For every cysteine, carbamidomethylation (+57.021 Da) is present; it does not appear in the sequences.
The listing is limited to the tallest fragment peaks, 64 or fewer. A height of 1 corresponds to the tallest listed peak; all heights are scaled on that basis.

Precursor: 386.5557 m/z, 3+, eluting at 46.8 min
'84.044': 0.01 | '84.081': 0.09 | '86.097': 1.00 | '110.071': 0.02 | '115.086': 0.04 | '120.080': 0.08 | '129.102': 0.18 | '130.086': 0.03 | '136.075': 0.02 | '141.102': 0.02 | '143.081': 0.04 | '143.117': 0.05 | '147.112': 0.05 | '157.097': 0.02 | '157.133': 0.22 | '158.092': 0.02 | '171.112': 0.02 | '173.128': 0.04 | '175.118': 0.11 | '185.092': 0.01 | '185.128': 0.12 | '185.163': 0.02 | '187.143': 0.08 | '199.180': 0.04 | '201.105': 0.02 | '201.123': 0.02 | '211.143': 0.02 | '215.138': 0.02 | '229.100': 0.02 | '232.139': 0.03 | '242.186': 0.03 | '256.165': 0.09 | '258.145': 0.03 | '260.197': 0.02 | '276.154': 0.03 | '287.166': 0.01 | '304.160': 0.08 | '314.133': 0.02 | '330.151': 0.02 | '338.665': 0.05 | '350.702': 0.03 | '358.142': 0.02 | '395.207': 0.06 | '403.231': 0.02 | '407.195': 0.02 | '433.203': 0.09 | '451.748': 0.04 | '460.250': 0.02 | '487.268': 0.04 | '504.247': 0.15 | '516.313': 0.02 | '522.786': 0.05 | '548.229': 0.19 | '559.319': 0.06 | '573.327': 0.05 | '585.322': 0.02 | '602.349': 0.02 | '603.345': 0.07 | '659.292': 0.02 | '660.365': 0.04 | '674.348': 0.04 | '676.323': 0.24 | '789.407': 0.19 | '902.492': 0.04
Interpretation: AAILEERIDK (98%)
Mods: none
Theoretical neutral mass: 1156.6452 Da
Precursor error: +0.1 ppm
Share of listed intensity explained: 43%
Cleavages seen: 5 of 9
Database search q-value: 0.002
Interpreted peaks:
y1: 147.11
y5: 660.37
y6: 789.41
y6++: 395.21
y7: 902.49
y7++: 451.75
b2: 143.08
b3: 256.17
y1-H2O: 129.10
y1-NH3: 130.09
a2: 115.09
imm. E-H2O: 84.04
imm. K-NH3: 84.08
imm. L/I: 86.10

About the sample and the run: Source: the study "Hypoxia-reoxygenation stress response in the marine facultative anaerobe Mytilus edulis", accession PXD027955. organism=Mytilus edulis. Sample details: material: digestive gland mitochondria; extract: phosphoprotein enrichment; treatment: hypoxia-reoxygenation (10 min anoxia, 15 min reoxygenation). The protease used was trypsin. The instrument in this experiment was Q Exactive.